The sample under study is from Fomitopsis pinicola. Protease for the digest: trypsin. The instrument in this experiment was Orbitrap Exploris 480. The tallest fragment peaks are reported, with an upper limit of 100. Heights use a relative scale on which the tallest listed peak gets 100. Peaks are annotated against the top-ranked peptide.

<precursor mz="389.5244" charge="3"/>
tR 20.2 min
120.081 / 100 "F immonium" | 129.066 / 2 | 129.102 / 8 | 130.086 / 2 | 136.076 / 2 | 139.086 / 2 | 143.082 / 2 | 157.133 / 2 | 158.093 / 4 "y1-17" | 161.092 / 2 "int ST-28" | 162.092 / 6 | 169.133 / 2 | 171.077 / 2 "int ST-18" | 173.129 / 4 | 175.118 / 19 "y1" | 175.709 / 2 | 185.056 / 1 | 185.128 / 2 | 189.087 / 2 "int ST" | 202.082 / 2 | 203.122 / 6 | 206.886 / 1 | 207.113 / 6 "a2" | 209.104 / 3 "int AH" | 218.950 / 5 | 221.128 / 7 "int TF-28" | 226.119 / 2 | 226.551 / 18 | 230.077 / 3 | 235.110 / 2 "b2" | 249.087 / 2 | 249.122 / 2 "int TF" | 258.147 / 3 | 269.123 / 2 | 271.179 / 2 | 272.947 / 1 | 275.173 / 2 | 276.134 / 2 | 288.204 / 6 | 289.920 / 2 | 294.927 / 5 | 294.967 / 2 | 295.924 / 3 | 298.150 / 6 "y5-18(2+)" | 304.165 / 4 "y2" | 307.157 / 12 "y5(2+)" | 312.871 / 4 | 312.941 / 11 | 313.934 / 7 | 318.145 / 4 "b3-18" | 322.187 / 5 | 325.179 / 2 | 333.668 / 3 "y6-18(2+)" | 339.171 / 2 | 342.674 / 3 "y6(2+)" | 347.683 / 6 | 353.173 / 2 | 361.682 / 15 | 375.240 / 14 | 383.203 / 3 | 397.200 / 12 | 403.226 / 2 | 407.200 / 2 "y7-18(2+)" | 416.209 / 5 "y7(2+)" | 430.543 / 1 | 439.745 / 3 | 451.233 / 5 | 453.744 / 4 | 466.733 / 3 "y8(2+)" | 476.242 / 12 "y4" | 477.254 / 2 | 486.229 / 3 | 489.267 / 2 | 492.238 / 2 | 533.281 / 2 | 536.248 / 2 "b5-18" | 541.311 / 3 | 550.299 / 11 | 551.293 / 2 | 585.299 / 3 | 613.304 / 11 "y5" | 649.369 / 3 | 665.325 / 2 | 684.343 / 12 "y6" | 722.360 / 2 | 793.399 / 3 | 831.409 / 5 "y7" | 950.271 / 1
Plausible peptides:
  FSTFAHTAER (prob. 0.99)
Mods: none
Chemical formula: C52H75N15O16
Calculated mass: 1165.5516 Da
Mass error: -0.2 ppm
Matched intensity: 49%
Source protein: Linoleate diol synthase (FOMPIDRAFT_99109, S8FQU7)
Position in protein: 4-13
Measured neutral mass: 1165.551 Da
Order not fixed by the main ion series: F1-S2, T7-A8